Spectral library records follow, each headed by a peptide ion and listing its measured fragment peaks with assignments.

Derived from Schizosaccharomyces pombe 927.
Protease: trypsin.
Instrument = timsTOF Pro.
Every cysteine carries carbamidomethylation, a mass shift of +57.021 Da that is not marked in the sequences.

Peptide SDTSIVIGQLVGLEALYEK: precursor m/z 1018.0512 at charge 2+
BEGIN PEAKS
222.0815: I = 115
373.1357: I = 710 b4-H2O
375.1419: I = 108
391.1480: I = 297 b4
439.2198: I = 145 y3
456.2453: I = 110
486.2186: I = 545 b5-H2O
504.2301: I = 594 b5
527.2845: I = 184
540.2134: I = 161
552.3038: I = 123 y4
559.2797: I = 163
567.2827: I = 256
575.3021: I = 110 a6
585.2888: I = 316 b6-H2O
603.2972: I = 999 b6
603.3166: I = 158
623.3329: I = 223 y5
626.3534: I = 110
649.3449: I = 111
654.1169: I = 112
668.2446: I = 339
669.2759: I = 105
698.3684: I = 182 b7-H2O
712.3732: I = 199
716.3856: I = 363 b7
752.3816: I = 303 y6
776.3951: I = 182
799.3585: I = 347
865.4904: I = 114
901.4669: I = 136 b9
910.5097: I = 125
922.4884: I = 731 y8
934.3994: I = 137
997.9069: I = 105
1014.5462: I = 112 b10
1021.5626: I = 551 y9
1263.6998: I = 147
1320.7286: I = 415
2036.0918: I = 290
END PEAKS
Assignment confidence: secure, 99%

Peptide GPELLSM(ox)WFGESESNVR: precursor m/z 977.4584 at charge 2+
BEGIN PEAKS
284.1228: I = 40 b3
369.2079: I = 96
391.1571: I = 41
397.2063: I = 94 b4
397.2177: I = 42
437.0043: I = 26
465.2703: I = 64
466.2291: I = 43
482.3007: I = 102 a5
483.2944: I = 25
510.2957: I = 166 b5
528.2651: I = 28
550.2305: I = 31
597.3203: I = 56 b6
604.3036: I = 36 y5
606.3351: I = 27
631.3112: I = 29
643.3120: I = 28
663.3008: I = 35
691.3409: I = 69 y6
726.3494: I = 64 b7-H2O
744.3631: I = 127 b7
758.3543: I = 34
810.3810: I = 25
820.3859: I = 58 y7
862.3859: I = 33
877.4042: I = 273 y8
930.4388: I = 56 b8
946.9621: I = 53
1024.4669: I = 77 y9
1025.4768: I = 83 y9 iso1
1077.5341: I = 56
1080.5271: I = 29
1097.2019: I = 26
1211.5505: I = 58
1381.6317: I = 40
1493.7024: I = 25 y13-CH4SO
1889.8878: I = 78
1935.8942: I = 133
1953.9012: I = 999 p
END PEAKS
Assignment confidence: secure, 99%